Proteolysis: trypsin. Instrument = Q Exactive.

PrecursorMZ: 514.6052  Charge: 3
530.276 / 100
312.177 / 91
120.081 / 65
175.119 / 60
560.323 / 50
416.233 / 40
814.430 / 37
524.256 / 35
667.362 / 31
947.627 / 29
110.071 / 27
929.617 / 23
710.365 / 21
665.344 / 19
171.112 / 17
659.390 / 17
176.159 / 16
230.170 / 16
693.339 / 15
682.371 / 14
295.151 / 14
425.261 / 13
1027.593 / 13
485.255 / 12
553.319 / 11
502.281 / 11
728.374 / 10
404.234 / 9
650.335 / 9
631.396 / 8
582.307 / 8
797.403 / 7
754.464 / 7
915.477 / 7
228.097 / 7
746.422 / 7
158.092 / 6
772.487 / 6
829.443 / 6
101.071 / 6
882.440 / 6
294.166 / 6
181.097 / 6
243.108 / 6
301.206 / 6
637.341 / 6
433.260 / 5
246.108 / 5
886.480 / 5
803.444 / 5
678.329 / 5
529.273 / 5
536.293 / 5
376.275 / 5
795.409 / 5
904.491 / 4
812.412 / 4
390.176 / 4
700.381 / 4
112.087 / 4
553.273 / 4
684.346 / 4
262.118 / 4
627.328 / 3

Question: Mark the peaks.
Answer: 175.119 is y1; 312.177 is y2; 425.261 is y3; 553.319 is y4; 667.362 is y5; 814.430 is y6; 915.477 is y7; 301.206 is b1; 416.233 is b2; 530.276 is b3; 627.328 is b4; 728.374 is b5; 684.346 is b10++; 158.092 is y1-NH3; 294.166 is y2-H2O; 295.151 is y2-NH3; 536.293 is y4-NH3; 650.335 is y5-NH3; 797.403 is y6-NH3; 710.365 is b5-H2O; 502.281 is a3; 700.381 is a5; 243.108 is int NQ; 262.118 is int FN; 390.176 is int FNQ; 101.071 is Imm-Q; 110.071 is Imm-H; 112.087 is Imm-R-NH3; 120.081 is Imm-F; 230.170 is cleaved tag

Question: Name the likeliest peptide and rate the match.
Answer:
1. (tmt)-ADNPTFNQIHR, 99%

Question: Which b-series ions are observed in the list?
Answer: b1, b2, b3, b4, b5 and b10.

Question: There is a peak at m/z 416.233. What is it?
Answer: The ion b2 accounts for m/z 416.233: the first 2 residues (AD), charge 1+.